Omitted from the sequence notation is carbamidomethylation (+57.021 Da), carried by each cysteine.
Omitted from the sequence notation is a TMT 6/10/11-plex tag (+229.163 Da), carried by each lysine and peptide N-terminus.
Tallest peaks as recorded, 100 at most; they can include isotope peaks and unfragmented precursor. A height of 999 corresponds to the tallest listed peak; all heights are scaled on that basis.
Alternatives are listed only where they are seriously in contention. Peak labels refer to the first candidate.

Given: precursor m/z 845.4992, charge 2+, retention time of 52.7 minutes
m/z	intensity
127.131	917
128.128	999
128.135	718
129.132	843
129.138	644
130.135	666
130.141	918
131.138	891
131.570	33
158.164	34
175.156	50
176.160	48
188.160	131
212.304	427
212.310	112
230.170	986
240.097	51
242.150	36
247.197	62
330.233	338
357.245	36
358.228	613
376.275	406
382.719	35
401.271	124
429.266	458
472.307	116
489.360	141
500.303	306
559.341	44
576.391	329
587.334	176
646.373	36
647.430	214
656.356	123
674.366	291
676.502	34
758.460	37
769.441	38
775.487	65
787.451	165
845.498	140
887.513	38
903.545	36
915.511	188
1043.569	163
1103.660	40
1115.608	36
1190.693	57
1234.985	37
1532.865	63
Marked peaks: 376.275 (y1 +K), 489.360 (y2 +L), 576.391 (y3 +S), 647.430 (y4 +A), 775.487 (y5 +Q), 903.545 (y6 +Q), 1103.660 (y8 +SL), 1190.693 (y9 +S), 358.228 (b1 +Q), 429.266 (b2 +A), 500.303 (b3 +A), 587.334 (b4 +S), 674.366 (b5 +S), 787.451 (b6 +L), 915.511 (b7 +Q), 1043.569 (b8 +Q), 758.460 (y5-17), 656.356 (b5-18), 769.441 (b6-18), 330.233 (a1), 401.271 (a2), 472.307 (a3), 559.341 (a4), 646.373 (a5), 887.513 (a7), 845.498 (p^2+), 242.150 (int. LQ), 230.170 (intact tag), 127.131 (reporter ion), 128.128 (reporter ion), 128.135 (reporter ion), 129.132 (reporter ion), 129.138 (reporter ion), 130.135 (reporter ion), 130.141 (reporter ion), 131.138 (reporter ion)
Match: QAASSLQQASLK (firm, 99%)
Modifications: only the fixed ones; Chemical formula: C67[13C]8H130N18[15N]2O23; Calculated monoisotopic mass: 1688.9827 Da; Mass error: +0.7 ppm; Explained intensity: 91%; Cleavages seen: 11 of 11; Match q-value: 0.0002; Protein match: Stress-70 protein, mitochondrial (Hspa9, P38647); Residues: 635-646; Stretches of unproven order: none

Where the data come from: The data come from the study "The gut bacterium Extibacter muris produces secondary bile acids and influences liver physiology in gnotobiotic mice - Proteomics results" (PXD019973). The sample material stems from Mus musculus. The sample: material: liver. The digestion used trypsin. Instrument | Q Exactive HF.